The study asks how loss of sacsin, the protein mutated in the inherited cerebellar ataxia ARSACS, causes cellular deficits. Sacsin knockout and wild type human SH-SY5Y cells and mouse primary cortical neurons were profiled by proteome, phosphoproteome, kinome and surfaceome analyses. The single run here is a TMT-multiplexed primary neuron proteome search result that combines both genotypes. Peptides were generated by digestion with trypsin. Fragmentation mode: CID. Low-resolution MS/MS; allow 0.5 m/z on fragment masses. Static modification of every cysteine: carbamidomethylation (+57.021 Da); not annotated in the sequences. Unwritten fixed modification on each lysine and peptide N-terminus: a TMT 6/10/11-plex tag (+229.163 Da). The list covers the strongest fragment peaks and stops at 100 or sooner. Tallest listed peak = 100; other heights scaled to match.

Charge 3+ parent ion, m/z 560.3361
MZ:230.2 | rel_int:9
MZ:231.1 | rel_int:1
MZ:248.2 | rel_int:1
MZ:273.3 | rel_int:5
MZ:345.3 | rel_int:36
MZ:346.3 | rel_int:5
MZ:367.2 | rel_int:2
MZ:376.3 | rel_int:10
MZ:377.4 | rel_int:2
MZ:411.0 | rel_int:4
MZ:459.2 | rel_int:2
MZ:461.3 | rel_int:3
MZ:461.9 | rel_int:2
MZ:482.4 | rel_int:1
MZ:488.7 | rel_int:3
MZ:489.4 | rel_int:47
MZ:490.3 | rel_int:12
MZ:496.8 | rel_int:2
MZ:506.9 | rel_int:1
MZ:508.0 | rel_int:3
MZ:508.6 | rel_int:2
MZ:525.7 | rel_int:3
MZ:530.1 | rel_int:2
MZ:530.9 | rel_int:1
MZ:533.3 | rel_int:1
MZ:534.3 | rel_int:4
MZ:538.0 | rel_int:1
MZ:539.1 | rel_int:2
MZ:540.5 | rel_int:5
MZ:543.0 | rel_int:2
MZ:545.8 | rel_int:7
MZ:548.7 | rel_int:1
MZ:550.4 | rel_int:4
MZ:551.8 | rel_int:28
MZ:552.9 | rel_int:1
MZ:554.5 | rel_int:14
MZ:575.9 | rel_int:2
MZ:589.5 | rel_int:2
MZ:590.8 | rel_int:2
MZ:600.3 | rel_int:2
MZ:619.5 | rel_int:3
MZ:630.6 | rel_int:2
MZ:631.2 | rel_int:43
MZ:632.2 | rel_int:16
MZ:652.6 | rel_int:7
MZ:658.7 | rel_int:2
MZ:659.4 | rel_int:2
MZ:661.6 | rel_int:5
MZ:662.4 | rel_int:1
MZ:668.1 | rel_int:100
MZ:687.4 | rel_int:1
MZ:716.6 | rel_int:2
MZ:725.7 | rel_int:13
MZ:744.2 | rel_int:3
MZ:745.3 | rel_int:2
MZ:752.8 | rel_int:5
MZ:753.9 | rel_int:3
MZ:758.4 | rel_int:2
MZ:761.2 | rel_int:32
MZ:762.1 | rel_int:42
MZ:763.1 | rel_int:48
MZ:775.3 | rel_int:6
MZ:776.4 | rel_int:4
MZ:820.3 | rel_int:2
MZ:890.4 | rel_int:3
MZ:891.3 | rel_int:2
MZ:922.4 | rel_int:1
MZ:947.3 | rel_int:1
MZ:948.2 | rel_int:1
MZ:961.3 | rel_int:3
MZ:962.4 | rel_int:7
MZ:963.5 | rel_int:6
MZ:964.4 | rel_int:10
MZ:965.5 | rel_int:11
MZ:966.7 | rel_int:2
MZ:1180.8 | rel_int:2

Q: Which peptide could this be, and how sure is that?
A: {"DPSASATSKK": "99%"}

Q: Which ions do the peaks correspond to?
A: b_1 at 345.3 | y_1 at 376.3 | y_1 iso1 at 377.4 | y_3(2+) at 411.0 | y_4(2+) at 461.3 | y_5(2+) at 496.8 | y_6(2+) at 540.5 | precursor-H2O(3+) at 554.5 | y_8(2+) at 619.5 | b_9(2+) at 652.6 | y_9(2+) at 668.1

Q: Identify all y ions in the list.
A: y1, y3, y4, y5, y6, y8 and y9.